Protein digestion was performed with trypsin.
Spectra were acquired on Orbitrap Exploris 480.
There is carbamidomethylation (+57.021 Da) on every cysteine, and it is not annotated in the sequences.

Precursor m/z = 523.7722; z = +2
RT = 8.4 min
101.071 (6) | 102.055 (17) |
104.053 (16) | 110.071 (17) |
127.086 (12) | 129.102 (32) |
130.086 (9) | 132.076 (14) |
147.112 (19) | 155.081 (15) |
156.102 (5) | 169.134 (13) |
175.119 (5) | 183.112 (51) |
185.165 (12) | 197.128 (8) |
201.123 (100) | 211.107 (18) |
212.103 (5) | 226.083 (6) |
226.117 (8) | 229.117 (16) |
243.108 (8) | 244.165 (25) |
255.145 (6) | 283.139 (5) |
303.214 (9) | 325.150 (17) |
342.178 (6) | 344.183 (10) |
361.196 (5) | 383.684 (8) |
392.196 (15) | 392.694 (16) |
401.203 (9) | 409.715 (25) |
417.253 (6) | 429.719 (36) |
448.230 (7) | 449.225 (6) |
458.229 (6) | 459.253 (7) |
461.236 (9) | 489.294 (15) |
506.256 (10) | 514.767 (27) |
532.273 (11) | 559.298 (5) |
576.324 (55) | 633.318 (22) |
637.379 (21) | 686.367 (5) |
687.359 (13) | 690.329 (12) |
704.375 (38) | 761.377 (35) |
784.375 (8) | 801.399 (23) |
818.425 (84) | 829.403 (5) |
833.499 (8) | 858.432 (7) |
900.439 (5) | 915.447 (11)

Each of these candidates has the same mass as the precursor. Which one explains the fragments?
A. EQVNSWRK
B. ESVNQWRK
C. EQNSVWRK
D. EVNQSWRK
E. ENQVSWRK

Option D. Matched b and y ions by option: 6 for A, 5 for B, 5 for C, 10 for D and 6 for E.

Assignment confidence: near certain
Interpreted peaks:
imm. Q	101.071
a1	102.055
y1-H2O	129.102
y1-NH3	130.086
y1	147.112
a2	201.123
b2-H2O	211.107
b2	229.117
internal-NQ	243.108
y2	303.214
b3-H2O	325.150
internal-VNQ	342.178
y5-NH3²⁺	344.183
y6-NH3²⁺	401.203
y6²⁺	409.715
y7²⁺	459.253
y3	489.294
precursor-H2O²⁺	514.767
y4-NH3	559.298
y4	576.324
y5-H2O	686.367
y5-NH3	687.359
y5	704.375
y6-NH3	801.399
y6	818.425
b7	900.439
Probable co-eluting peptide: MGPGATAGGAEK (2+, m/z 523.75): y5 461.236, y6 532.273, y7 633.318, y9 761.377, y10 858.432, y11 915.447